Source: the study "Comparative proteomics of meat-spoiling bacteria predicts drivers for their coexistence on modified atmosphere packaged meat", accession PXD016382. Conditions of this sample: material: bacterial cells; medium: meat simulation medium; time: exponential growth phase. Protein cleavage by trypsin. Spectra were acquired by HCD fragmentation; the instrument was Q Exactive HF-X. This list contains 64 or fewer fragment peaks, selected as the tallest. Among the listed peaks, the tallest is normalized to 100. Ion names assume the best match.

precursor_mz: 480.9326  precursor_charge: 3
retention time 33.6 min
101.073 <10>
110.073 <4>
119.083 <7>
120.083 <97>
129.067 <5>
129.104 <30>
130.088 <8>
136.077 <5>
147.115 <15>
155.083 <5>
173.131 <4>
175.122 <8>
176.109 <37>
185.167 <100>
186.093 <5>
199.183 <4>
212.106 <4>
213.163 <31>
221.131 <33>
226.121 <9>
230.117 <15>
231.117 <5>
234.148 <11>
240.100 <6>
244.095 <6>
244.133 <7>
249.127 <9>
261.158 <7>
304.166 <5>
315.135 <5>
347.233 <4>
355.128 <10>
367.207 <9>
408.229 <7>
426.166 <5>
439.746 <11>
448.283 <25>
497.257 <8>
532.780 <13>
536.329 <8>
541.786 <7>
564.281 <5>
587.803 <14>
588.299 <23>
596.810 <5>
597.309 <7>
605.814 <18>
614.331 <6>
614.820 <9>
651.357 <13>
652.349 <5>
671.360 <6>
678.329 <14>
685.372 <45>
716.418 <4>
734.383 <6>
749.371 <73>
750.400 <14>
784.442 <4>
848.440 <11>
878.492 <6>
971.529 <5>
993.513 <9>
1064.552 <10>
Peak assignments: y1 = 147.115, y2 = 234.148, y3 = 347.233, y9 = 971.529, y11(2+) = 614.820, y12(2+) = 671.360, b2 = 213.163, y1-H2O = 129.104, y1-NH3 = 130.088, y10-NH3(2+) = 541.786, y11-H2O(2+) = 605.814, a2 = 185.167, int(EQG) = 315.135, imm. Q = 101.073, imm. H = 110.073
Ranked matches:
1. VIEQGSHETLLSK (prob. 0.90)
2. VIEQGSHELTLSK (prob. 0.05)
The peaks leave doubt about the order of one residue pair.
Elemental formula: C62H105N17O22
Calculated mass: 1439.7620 Da
Mass error: +9.7 ppm
Matched intensity: 29%
Protein's organism: Leuconostoc gelidum
Stretches of unproven order: E3-Q4, G5-L10
Likely also present: FTQADGAVDKFNK, charge 3, m/z 480.91; its peaks: b2 = 249.127, y2 = 261.158, y3 = 408.229, y4 = 536.329, y5 = 651.357, y9 = 993.513, y10 = 1064.552